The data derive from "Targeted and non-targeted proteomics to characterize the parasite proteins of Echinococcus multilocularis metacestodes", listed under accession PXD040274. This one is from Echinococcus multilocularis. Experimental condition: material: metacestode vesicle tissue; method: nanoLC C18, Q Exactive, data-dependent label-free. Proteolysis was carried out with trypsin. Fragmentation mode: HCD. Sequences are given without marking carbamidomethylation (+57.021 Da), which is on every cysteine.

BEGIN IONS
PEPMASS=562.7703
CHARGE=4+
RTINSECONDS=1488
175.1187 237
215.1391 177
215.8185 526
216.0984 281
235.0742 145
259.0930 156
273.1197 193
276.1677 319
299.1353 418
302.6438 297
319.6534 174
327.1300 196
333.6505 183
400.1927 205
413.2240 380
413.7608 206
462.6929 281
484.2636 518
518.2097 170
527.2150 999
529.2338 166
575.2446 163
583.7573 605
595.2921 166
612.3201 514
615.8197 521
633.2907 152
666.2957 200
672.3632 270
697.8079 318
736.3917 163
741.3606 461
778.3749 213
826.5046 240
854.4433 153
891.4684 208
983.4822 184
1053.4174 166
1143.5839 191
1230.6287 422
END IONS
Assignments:
ion	m/z
y1	175.1187
y2	276.1677
y3	413.2240
y4	484.2636
y5	612.3201
y6	741.3606
y7	854.4433
y8	983.4822
b3	400.1927
b4	529.2338
b5	666.2957
b5^2	333.6505
b7^2	462.6929
b8	1053.4174
b8^2	527.2150
b9^2	583.7573
b10^2	633.2907
b11^2	697.8079
y5-17	595.2921
b8-18^2	518.2097
b9-17^2	575.2446
int. EE	259.0930
Assignment: QRDEHEEELVELEQAHTR, 0.99
Chemical formula: C92H146N30O36
Calculated monoisotopic mass: 2247.0516 Da
Intensity explained: 58%
Cleavages seen: 14 of 17
Taxon: Echinococcus multilocularis